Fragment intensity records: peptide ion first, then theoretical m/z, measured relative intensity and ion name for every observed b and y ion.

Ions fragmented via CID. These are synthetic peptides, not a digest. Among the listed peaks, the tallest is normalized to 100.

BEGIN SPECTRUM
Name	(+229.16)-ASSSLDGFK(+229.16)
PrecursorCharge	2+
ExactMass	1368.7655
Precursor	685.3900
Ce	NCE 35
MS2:
(1069.573; 12) y8
(994.504; 6) b8
(982.541; 6) y7
(895.509; 7) y6
(847.436; 4) b7
(808.477; 5) y5
(790.414; 95) b6
(695.393; 7) y4
(675.387; 4) b5
(580.366; 100) y3
(562.303; 9) b4
(523.344; 3) y2
(475.271; 5) b3
(388.239; 5) b2
(376.276; 12) y1
(301.207; 7) b1
END SPECTRUM

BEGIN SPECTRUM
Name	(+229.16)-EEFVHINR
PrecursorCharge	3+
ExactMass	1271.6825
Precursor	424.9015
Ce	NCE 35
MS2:
(871.451; 1) b5
(734.392; 69) b4
(638.373; 5) y5
(635.324; 64) b3
(549.793; 9) b7 2+
(539.305; 79) y4
(492.771; 5) b6 2+
(488.255; 35) b2
(457.746; 5) y7 2+
(436.229; 45) b5 2+
(402.246; 100) y3
(393.224; 13) y6 2+
(359.213; 7) b1
(319.690; 7) y5 2+
(289.162; 22) y2
(270.156; 98) y4 2+
(175.119; 6) y1
END SPECTRUM

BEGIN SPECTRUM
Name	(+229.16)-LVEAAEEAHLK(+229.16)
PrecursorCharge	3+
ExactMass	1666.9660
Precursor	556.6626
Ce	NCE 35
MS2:
(1042.562; 44) b8
(971.525; 24) b7
(955.541; 1) y6
(842.482; 24) b6
(826.498; 3) y5
(713.440; 23) b5
(697.456; 10) y4
(663.367; 13) y10 2+
(646.856; 47) b10 2+
(642.402; 17) b4
(626.419; 43) y3
(613.833; 2) y9 2+
(590.314; 66) b9 2+
(571.365; 10) b3
(549.311; 8) y8 2+
(513.793; 4) y7 2+
(489.360; 100) y2
(478.274; 4) y6 2+
(442.323; 3) b2
(413.753; 15) y5 2+
(376.276; 99) y1
(349.232; 20) y4 2+
(343.254; 5) b1
(313.713; 49) y3 2+
END SPECTRUM

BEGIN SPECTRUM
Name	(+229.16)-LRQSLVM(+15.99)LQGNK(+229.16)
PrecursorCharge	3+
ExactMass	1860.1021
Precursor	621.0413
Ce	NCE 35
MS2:
(926.598; 17) b6
(788.483; 17) y5
(743.424; 17) b11 2+
(686.403; 17) b10 2+
(675.399; 42) y4
(657.892; 42) b9 2+
(593.863; 50) b8 2+
(547.340; 100) y3
(537.321; 42) b7 2+
(490.319; 17) y2
(463.803; 25) b6 2+
(414.269; 8) b5 2+
(376.276; 17) y1
END SPECTRUM

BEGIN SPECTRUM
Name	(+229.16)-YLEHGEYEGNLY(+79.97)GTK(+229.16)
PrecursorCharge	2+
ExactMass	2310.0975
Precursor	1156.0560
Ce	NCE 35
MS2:
(1935.836; 2) b14
(1918.879; 14) y14
(1834.789; 3) b13
(1805.794; 4) y13
(1777.767; 13) b12
(1676.752; 30) y12
(1539.693; 55) y11
(1534.738; 19) b11
(1482.672; 2) y10
(1421.653; 21) b10
(1353.629; 39) y9
(1307.611; 8) b9
(1250.589; 83) b8
(1190.566; 5) y8
(1121.547; 47) b7
(1061.523; 100) y7
(1004.502; 17) y6
(968.422; 36) b14 2+
(959.943; 46) y14 2+
(958.483; 62) b6
(917.898; 4) b13 2+
(903.401; 6) y13 2+
(890.459; 21) y5
(889.387; 3) b12 2+
(838.880; 6) y12 2+
(829.441; 29) b5
(777.375; 19) y4
(772.419; 59) b4
(770.350; 1) y11 2+
(767.872; 2) b11 2+
(741.839; 5) y10 2+
(711.330; 10) b10 2+
(654.309; 3) b9 2+
(635.360; 99) b3
(561.277; 2) b7 2+
(534.345; 34) y3
(531.265; 1) y7 2+
(506.318; 31) b2
(477.323; 10) y2
(393.234; 32) b1
(376.276; 27) y1
END SPECTRUM

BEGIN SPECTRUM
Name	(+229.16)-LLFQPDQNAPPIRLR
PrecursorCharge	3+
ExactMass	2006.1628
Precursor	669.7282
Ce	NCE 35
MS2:
(1256.684; 4) b9
(1185.646; 2) b8
(1071.604; 2) b7
(1064.632; 2) y9
(943.545; 41) b6
(936.574; 1) y8
(917.033; 7) b14 2+
(860.491; 13) b13 2+
(832.965; 17) y14 2+
(822.531; 2) y7
(776.423; 9) y13 2+
(751.494; 17) y6
(731.465; 39) b4
(702.889; 1) y12 2+
(654.441; 5) y5
(638.860; 8) y11 2+
(603.407; 13) b3
(532.820; 100) y9 2+
(468.791; 1) y8 2+
(456.338; 11) b2
(444.304; 3) y3
(411.769; 5) y7 2+
(376.250; 12) y6 2+
(343.254; 7) b1
(327.724; 1) y5 2+
(288.203; 2) y2
END SPECTRUM

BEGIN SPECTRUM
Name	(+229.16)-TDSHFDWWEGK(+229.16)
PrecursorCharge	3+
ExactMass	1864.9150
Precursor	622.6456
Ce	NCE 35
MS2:
(1304.590; 2) b8
(1196.594; 1) y7
(1118.510; 4) b7
(1049.525; 10) y6
(934.498; 15) y5
(932.431; 11) b6
(817.404; 5) b5
(768.359; 6) y10 2+
(748.419; 51) y4
(717.320; 100) b9 2+
(710.846; 23) y9 2+
(670.336; 14) b4
(667.330; 2) y8 2+
(652.799; 59) b8 2+
(598.801; 4) y7 2+
(562.340; 82) y3
(559.759; 64) b7 2+
(533.277; 5) b3
(467.753; 4) y5 2+
(466.719; 86) b6 2+
(446.245; 28) b2
(433.297; 88) y2
(409.206; 13) b5 2+
(376.276; 18) y1
(374.713; 4) y4 2+
(335.672; 12) b4 2+
(331.218; 1) b1
END SPECTRUM

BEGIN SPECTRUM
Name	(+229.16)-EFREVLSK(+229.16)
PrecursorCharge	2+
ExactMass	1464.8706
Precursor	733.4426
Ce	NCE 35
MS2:
(1107.672; 6) y7
(1090.609; 5) b7
(1003.577; 6) b6
(960.604; 1) y6
(890.493; 3) b5
(804.503; 11) y5
(791.425; 5) b4
(675.460; 10) y4
(662.382; 6) b3
(576.392; 7) y3
(554.340; 100) y7 2+
(545.808; 3) b7 2+
(506.281; 2) b2
(480.806; 2) y6 2+
(463.308; 10) y2
(445.750; 2) b5 2+
(376.276; 8) y1
(359.213; 5) b1
END SPECTRUM

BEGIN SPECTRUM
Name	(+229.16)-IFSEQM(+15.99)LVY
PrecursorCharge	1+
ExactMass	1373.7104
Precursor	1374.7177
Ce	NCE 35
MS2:
(1193.644; 100) b8
(1094.575; 33) b7
(981.491; 13) b6
(834.456; 15) b5
(706.397; 9) b4
(577.355; 3) b3
(490.323; 3) b2
END SPECTRUM

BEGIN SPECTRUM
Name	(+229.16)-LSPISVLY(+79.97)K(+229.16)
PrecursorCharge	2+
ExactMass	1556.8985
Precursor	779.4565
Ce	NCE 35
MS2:
(1215.659; 50) y8
(1182.637; 10) b8
(1128.627; 100) y7
(1031.574; 20) y6
(939.608; 18) b7
(918.490; 69) y5
(831.458; 28) y4
(826.524; 27) b6
(732.389; 55) y3
(727.455; 25) b5
(640.423; 42) b4
(619.305; 27) y2
(608.333; 5) y8 2+
(564.817; 3) y7 2+
(527.339; 5) b3
(430.286; 73) b2
(376.276; 17) y1
(343.254; 46) b1
END SPECTRUM